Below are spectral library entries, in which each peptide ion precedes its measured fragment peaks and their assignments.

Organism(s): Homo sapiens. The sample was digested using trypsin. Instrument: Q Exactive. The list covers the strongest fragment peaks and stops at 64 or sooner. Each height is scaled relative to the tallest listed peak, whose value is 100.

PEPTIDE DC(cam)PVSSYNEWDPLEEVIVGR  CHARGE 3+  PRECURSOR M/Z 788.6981
159.091, 11 = imm(W)
169.133, 11 = PV-CO internal
173.127, 2
175.118, 3 = y1
183.149, 17 = PL-CO internal
186.123, 4
197.127, 2 = PV internal
201.123, 4
211.143, 9 = PL internal
219.173, 4
232.139, 8 = y2
242.148, 2
244.091, 2 = NE internal
248.070, 3 = a2
259.036, 2
266.149, 3 = PVS-H2O internal
273.029, 4
276.063, 14 = b2
284.007, 3
284.159, 4 = PVS internal
288.169, 16
288.201, 4
313.024, 3
315.037, 2
331.207, 10 = y3
340.184, 2 = PLE internal
347.203, 3
373.114, 2 = b3
397.125, 2
417.705, 2
444.192, 2 = a4
444.293, 8 = y4
469.227, 4 = PLEE internal
472.185, 4 = b4
507.755, 2
516.060, 2
543.359, 4 = y5
544.173, 72
623.479, 2
629.267, 3
631.342, 4
672.399, 11 = y6
687.891, 3
705.383, 2
777.332, 2
801.450, 18 = y7
802.436, 10
803.451, 2
912.507, 2
914.527, 9 = y8
1011.581, 100 = y9
1048.552, 8
1050.546, 24
1052.373, 3
1052.570, 3
1053.396, 3
1126.611, 16 = y10
1214.150, 2
1260.706, 2
1261.682, 13
1270.193, 2
1312.681, 5 = y11
1949.499, 3
2113.113, 29
Estimated probability: 0.99

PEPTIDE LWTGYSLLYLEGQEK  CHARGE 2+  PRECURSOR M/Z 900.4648
141.102, 30
147.112, 4 = y1
159.091, 12 = imm(W)
173.129, 2 = SL-CO internal
175.119, 6
187.086, 13
201.123, 3 = SL internal
209.103, 4
215.138, 2
216.139, 3
219.174, 53
258.144, 4 = y2-H2O
260.106, 2
272.176, 32 = a2
276.156, 2 = y2
284.160, 5
288.134, 3 = WT internal
300.170, 45 = b2
308.089, 9
322.139, 6 = TGY internal
387.189, 2 = y3-NH3
391.159, 2
401.218, 6 = b3
404.282, 53
435.223, 2
440.229, 3 = b4-H2O
444.273, 8
461.235, 37 = y4
504.245, 2
519.277, 2 = LYLE internal
522.253, 3
576.286, 3
590.275, 33 = y5
605.298, 2
617.336, 2
635.335, 2
664.334, 2
690.328, 3 = b6-H2O
703.361, 34 = y6
780.384, 2
787.422, 2
799.441, 2
803.412, 4 = b7-H2O
849.413, 2
866.423, 72 = y7
882.470, 2
891.961, 2
894.481, 2
979.506, 49 = y8
989.510, 2
1092.588, 24 = y9
1097.539, 2
1133.550, 2
1179.627, 62 = y10
1181.614, 6
1279.726, 2
1342.686, 20 = y11
1374.678, 7
1399.710, 62 = y12
1482.755, 2 = y13-H2O
1483.747, 2 = y13-H2O M+1
1500.757, 100 = y13
1503.776, 7
1582.775, 77
Estimated probability: 0.99